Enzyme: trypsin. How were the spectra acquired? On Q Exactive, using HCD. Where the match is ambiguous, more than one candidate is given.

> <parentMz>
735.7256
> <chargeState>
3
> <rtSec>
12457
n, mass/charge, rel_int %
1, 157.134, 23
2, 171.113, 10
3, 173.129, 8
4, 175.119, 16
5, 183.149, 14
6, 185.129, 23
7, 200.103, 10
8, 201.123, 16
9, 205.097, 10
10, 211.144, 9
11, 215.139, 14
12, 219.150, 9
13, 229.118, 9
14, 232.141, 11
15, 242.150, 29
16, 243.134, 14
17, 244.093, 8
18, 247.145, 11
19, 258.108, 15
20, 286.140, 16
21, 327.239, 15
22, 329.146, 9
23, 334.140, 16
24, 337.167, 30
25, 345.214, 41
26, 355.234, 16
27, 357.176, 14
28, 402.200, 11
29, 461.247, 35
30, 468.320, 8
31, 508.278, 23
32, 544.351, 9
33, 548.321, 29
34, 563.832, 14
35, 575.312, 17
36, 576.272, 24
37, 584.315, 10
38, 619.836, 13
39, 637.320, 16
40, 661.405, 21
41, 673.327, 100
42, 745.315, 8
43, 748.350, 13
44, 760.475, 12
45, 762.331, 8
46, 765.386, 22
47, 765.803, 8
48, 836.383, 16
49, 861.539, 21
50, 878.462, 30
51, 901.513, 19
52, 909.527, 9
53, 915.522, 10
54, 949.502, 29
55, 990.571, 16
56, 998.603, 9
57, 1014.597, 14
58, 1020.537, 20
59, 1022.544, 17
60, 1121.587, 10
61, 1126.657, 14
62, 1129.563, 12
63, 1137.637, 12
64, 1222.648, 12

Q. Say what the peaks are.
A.
345.214  y3
508.278  y4
637.320  y5
765.386  y6
878.462  y7
949.502  y8
1020.537  y9
1121.587  y10
185.129  b2
242.150  b3
355.234  b4
468.320  b5
748.350  y6-NH3
157.134  a2
327.239  a4

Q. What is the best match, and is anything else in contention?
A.
1. LAGLLSLDAETTAALQEYPTK (confidence 99%)

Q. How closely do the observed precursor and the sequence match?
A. That is an error of -1.2 ppm, since the calculated m/z is 735.7265.

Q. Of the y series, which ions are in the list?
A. y3, y4, y5, y6, y7, y8, y9 and y10.

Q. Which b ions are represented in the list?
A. b2, b3, b4 and b5.

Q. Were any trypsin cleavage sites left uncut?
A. No.